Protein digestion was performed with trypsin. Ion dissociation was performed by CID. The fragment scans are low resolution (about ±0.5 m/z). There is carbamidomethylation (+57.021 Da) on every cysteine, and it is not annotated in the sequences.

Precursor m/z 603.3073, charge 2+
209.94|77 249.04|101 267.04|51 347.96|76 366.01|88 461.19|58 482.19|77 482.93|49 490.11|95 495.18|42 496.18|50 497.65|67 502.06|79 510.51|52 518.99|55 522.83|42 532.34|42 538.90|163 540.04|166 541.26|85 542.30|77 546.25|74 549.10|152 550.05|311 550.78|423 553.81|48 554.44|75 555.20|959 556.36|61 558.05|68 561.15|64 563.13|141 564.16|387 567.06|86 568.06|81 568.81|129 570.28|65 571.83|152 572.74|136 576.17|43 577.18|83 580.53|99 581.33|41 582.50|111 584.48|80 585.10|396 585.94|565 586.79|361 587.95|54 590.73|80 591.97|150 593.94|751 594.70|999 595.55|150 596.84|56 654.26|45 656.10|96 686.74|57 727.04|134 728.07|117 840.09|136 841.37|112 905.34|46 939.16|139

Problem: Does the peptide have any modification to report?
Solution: No modification to report.

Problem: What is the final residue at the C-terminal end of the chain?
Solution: Lysine (K)

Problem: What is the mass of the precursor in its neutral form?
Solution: 1204.600 Da, which is the difference m/z − 1.00728 multiplied by 2.

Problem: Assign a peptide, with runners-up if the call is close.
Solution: EHVIAGWEHK
Confidence: 95%

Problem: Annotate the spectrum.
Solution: 249.04 b2-H2O, 347.96 b3-H2O, 366.01 b3, 550.05 b5, 593.94 prec-H2O^2, 656.10 y5, 727.04 y6, 840.09 y7, 939.16 y8

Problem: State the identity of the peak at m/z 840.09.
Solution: Identity of m/z 840.09: y7 - the last 7 residues (IAGWEHK), charge 1+.

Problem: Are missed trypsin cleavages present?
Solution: Missed cleavages: none.